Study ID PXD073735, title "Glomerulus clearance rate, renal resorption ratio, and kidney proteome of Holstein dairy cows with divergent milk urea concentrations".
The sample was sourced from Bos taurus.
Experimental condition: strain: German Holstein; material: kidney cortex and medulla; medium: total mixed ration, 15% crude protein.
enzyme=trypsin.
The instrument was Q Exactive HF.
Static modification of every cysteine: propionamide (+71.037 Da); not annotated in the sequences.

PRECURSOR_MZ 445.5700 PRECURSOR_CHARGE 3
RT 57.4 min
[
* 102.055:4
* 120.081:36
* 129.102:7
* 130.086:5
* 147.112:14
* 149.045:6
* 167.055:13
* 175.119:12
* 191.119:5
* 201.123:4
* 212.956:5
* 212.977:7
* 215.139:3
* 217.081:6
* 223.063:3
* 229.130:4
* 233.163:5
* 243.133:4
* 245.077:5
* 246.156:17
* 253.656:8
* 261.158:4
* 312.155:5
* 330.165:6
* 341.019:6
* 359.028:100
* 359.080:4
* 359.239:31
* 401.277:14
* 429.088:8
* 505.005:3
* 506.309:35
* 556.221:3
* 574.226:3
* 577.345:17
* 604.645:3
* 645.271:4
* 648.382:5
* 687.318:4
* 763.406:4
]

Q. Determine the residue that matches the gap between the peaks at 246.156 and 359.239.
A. Gap: 113.083 | Match: leucine or isoleucine (L/I) | Residue mass: 113.084

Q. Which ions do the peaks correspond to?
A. y1 (175.119) | y2 (246.156) | y3 (359.239) | y4 (506.309) | y4^2+ (253.656) | y5 (577.345) | y6 (648.382) | y7 (763.406) | b2 (201.123) | b3 (330.165) | b6 (687.318) | y2-NH3 (229.130) | b3-H2O (312.155) | internal-EI-CO (215.139) | internal-SE (217.081) | internal-FL-CO (233.163) | internal-EI (243.133) | internal-ED (245.077) | internal-FL (261.158) | imm(E) (102.055) | imm(F) (120.081)

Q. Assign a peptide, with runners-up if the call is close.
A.
* ISEIEDAAFLAR (secure)

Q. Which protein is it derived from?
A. Erlin-2 (ERLIN2, Q1RMU4), residues 242 to 253 (not unique: other genes encoding it, 1).

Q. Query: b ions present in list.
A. b2, b3 and b6.

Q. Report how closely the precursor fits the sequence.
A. Compared with the calculated m/z (445.5699), the error amounts to +0.3 ppm.